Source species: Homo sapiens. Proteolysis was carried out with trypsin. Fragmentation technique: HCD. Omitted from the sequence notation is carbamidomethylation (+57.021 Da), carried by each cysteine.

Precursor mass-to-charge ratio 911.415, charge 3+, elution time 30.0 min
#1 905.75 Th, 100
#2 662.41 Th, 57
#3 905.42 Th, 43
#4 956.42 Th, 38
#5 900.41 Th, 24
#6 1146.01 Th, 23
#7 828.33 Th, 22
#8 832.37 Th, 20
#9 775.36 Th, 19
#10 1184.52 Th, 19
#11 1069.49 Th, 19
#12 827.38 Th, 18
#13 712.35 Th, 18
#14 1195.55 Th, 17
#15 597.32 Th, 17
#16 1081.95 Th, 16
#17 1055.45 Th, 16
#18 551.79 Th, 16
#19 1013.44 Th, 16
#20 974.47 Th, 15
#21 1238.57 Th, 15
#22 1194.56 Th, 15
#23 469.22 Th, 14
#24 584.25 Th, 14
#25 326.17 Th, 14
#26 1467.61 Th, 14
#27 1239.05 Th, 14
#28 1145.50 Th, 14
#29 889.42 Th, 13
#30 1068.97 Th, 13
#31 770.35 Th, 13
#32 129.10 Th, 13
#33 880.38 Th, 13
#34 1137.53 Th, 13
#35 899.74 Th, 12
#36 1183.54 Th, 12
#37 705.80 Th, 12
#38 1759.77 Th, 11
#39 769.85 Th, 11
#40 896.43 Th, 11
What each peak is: y4 at 597.32; y5 at 712.35; y6 at 827.38; y7 at 956.42; y8 at 1069.49; y9 at 1183.54; y12++ at 769.85; y18++ at 1145.50; b8 at 974.47; b9 at 1137.53; b10 at 1194.56; b13++ at 775.36; b14++ at 832.37; y1-H2O at 129.10; b3-H2O at 326.17; b15-NH3 at 1759.77; b15-NH3++ at 880.38; parent-H2O+++ at 905.42; parent-NH3+++ at 905.75; y12++ M+1 at 770.35; y18++ M+1 at 1146.01
Best hit: ETIVHQHEYGPEENLEDDMYRK
Assignment confidence: 90%
Formula: C117H174N32O42S | Share of listed intensity explained: 58% | Bond coverage: 10 of 21 | Source protein: DNA repair protein complementing XP-A cells (XPA, P23025) | Position in protein: 238-259 | Taxon: Homo sapiens | Measured neutral mass: 2731.223 Da | Order not fixed by the main ion series: E1-V4, H5-E8, P11-E13, M19-K22